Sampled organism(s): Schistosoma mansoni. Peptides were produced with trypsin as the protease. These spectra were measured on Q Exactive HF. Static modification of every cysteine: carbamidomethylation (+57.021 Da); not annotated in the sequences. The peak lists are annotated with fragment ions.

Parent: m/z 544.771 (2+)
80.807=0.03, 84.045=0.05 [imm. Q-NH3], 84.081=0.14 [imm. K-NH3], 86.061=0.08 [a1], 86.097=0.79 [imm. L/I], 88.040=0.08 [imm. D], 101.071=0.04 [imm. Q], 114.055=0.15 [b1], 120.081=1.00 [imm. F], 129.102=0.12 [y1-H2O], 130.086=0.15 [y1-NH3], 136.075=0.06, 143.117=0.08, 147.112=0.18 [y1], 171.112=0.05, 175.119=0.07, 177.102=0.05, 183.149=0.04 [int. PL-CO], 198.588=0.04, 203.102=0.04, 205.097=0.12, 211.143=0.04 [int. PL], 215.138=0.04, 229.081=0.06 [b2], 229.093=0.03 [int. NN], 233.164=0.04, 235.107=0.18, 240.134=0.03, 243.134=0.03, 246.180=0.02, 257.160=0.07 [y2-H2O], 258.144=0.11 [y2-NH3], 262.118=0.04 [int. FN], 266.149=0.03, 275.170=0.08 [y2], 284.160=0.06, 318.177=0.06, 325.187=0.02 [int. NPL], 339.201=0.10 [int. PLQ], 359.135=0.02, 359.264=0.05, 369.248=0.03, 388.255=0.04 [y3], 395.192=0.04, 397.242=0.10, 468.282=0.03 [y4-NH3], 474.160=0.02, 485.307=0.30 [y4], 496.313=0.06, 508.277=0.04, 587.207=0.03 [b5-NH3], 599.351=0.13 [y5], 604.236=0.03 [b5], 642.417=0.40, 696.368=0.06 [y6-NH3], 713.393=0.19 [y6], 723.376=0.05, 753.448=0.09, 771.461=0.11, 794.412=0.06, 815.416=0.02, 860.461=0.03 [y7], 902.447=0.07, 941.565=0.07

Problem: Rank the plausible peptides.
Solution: (ac)-ADFNNPLQK (firm)
Looks chimeric with: FGIEPSVLVK, 2+, precursor 544.82. Ions: 205.10 = b2, 246.18 = y2, 359.26 = y3, 642.42 = y6, 771.46 = y7, 941.57 = y9